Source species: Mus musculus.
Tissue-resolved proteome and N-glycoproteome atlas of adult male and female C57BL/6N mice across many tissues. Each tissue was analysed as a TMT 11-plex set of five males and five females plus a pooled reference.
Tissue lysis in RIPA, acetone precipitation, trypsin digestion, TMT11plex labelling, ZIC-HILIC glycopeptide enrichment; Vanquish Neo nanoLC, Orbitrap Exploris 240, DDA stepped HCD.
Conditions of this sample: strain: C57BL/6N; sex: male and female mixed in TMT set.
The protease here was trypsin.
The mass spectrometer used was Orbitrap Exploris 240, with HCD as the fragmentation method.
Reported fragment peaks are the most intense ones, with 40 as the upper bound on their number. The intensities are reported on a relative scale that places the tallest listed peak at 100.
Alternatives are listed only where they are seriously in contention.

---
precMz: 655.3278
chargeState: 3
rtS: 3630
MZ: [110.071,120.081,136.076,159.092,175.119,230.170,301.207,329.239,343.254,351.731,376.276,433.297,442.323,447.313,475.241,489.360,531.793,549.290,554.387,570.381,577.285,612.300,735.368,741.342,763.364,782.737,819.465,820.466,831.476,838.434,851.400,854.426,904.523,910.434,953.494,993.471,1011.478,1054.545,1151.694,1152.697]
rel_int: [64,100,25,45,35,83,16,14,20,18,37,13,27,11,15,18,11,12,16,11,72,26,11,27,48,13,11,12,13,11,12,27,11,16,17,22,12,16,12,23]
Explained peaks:
110.07  immonium H
120.08  immonium F
136.08  immonium Y
159.09  immonium W
175.12  y1
230.17  intact tag
475.24  y3
549.29  a3
577.29  b3
612.30  y4
735.37  a4
741.34  y5
763.36  b4
854.43  y6
910.43  b5
953.49  y7
993.47  b6-H2O
1011.48  b6
1054.55  y8
Plausible peptides:
#1 [+229.1629]-SMEWFTVIEHYHR (high)
Modifications: a TMT 6/10/11-plex tag on the N-terminus
Chemical formula: C88[13C]4H131N22[15N]O23S
Monoisotopic mass: 1962.9613 Da
Matched intensity: 67%
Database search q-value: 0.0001
Protein match: Myosin-binding protein C, slow-type (Mybpc1, A0A571BEN1)
Position in protein: 944-956
Order not shown by the fragments: S1-E3, Y11-H12